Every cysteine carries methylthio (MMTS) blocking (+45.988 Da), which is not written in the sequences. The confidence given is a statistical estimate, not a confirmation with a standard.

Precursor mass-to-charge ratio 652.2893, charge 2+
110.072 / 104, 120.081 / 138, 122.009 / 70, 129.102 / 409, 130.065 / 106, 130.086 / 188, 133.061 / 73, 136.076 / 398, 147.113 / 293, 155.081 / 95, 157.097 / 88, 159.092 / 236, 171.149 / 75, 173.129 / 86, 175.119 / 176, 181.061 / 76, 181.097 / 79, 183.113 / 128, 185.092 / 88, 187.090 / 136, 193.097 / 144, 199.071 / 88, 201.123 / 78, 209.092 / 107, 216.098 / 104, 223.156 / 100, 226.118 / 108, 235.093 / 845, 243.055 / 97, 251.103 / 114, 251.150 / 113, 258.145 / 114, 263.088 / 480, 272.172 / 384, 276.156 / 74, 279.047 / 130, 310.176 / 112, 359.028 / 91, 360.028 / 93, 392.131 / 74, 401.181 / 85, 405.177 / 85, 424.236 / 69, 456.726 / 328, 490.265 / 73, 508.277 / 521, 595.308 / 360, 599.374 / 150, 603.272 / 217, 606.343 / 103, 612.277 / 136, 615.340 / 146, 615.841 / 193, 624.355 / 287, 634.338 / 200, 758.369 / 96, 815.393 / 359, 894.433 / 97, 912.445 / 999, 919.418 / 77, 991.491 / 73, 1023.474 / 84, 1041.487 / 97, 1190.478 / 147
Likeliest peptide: ICEPGYSPTYK (prob. 0.99)
Modified residues: only the fixed ones; Elemental formula: C58H86N12O18S2; Calculated monoisotopic mass: 1302.5624 Da; Mass error: +1.2 ppm; Matched intensity: 57%; Cleavages seen: 9 of 10; Source protein: Cathepsin B (CTSB, P07858); Location: 210-220; Taxon: Homo sapiens; Neutral mass: 1302.564 Da; Residues whose order the peaks leave open: P8-T9
Fragment assignments: 129.102 y1-H2O | 130.086 y1-NH3 | 136.076 Y immonium | 147.113 y1 | 155.081 int. PG | 157.097 int. SP-CO | 185.092 int. SP | 235.093 a2 | 251.103 int. YS | 263.088 b2 | 279.047 int. CE | 310.176 y2 | 392.131 b3 | 405.177 int. PGYS | 456.726 y8++ | 490.265 y4-H2O | 508.277 y4 | 595.308 y5 | 758.369 y6 | 815.393 y7 | 894.433 y8-H2O | 912.445 y8 | 1023.474 y9-H2O | 1041.487 y9 | 1190.478 y10

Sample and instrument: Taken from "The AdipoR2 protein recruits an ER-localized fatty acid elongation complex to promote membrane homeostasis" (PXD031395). Species in the dataset: Caenorhabditis elegans and Homo sapiens. The digesting enzyme was trypsin. Ions fragmented via HCD.